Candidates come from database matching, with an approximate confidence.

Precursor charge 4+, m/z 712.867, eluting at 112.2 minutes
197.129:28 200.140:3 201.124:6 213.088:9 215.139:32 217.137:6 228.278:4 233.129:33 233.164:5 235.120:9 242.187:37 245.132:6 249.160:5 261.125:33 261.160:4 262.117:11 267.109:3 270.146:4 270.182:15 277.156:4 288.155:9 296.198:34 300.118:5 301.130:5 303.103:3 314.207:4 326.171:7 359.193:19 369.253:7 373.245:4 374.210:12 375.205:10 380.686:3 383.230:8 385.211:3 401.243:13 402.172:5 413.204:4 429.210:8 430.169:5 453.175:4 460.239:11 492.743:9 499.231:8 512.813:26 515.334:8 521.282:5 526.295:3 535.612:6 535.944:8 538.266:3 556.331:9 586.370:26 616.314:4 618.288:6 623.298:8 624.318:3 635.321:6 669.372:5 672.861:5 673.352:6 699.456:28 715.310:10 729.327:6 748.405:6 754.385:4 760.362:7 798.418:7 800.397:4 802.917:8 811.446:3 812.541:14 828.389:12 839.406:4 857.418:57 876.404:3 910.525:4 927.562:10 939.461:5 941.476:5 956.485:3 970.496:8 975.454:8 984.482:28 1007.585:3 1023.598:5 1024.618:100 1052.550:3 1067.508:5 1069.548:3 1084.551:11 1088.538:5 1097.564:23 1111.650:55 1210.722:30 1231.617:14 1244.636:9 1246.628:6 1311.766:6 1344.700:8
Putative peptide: [+57.0215]-VLVYHEGELFPYLFNIPHYTPDK, 65%
Measured neutral mass: 2847.439 Da
Identified fragments: y3 359.19 | y4 460.24 | y5 623.30 | y6 760.36 | y6²⁺ 380.69 | y7 857.42 | y7²⁺ 429.21 | y8 970.50 | y9 1084.55 | y10 1231.62 | y10²⁺ 616.31 | y11 1344.70 | y11²⁺ 672.86 | y12²⁺ 754.39 | y13²⁺ 802.92 | y13³⁺ 535.61 | b2 270.18 | b3 369.25 | b5 669.37 | b6 798.42 | b8 984.48 | b8²⁺ 492.74 | b9 1097.56 | b10 1244.64 | y7-H2O 839.41 | y9-NH3 1067.51 | a2 242.19 | a8 956.49 | int PYL 374.21 | int LFN 375.21 | int HEGE 453.18 | int PHYT 499.23 | int YLFN 538.27 | int PYLFN 635.32 | int PYLFNI 748.41 | y13³⁺ M+1 535.94

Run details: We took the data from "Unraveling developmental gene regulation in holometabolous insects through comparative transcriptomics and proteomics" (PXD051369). Sample species: Bombyx mori. Sample details: material: whole animal; time: pupa, day 3 post-pupation; stage: pupa. Protease for the digest: trypsin. Spectra from Orbitrap Exploris 480, fragmentation method HCD.